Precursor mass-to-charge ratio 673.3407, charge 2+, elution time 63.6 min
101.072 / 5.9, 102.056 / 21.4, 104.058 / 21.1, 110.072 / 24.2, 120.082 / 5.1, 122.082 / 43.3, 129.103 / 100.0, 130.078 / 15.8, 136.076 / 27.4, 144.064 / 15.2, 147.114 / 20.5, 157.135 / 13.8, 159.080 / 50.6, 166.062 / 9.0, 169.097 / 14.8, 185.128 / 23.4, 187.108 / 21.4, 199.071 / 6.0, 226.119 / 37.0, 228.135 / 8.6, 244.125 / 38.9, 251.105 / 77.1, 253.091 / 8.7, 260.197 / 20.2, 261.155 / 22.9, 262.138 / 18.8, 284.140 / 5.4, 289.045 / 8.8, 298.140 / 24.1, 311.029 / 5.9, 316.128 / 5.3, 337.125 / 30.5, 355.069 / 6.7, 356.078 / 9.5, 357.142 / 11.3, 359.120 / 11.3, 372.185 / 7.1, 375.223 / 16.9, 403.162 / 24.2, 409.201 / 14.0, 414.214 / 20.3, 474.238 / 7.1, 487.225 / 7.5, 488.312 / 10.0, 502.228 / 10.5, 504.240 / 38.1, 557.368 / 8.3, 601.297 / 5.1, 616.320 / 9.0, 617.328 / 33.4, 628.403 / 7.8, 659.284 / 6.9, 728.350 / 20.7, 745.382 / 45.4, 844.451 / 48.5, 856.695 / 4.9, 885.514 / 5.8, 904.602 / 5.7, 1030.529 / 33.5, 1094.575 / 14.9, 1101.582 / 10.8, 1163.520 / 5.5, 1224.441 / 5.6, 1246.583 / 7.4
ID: VSEWVQINENK
Assignment confidence: firm, 99%
Backbone bonds with an ion: 8 of 10; Neutral mass: 1344.667 Da; Order not fixed by the main ion series: V1-S2, N8-E9
Assignments: 129.103 (y1-H2O), 844.451 (y7), 745.382 (y6), 504.240 (y4), 1030.529 (y8), 617.328 (y5), 403.162 (int SEW), 298.140 (b3-H2O), 261.155 (y2), 187.108 (b2), 102.056 (imm(E)), 728.350 (y6-NH3), 147.114 (y1), 414.214 (y7-NH3++), 169.097 (b2-H2O), 502.228 (b4), 372.185 (y3-H2O), 101.072 (imm(Q)), 601.297 (b5)

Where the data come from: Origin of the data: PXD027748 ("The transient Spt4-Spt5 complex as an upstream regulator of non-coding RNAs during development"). The origin of the sample is Paramecium tetraurelia. Recorded for this sample: material: whole-cell extract; time: beginning of sexual cycle (meiosis); medium: WGP medium, then starved; extract: anti-FLAG immunoprecipitate. Proteolysis: trypsin. Acquisition was done on Q Exactive.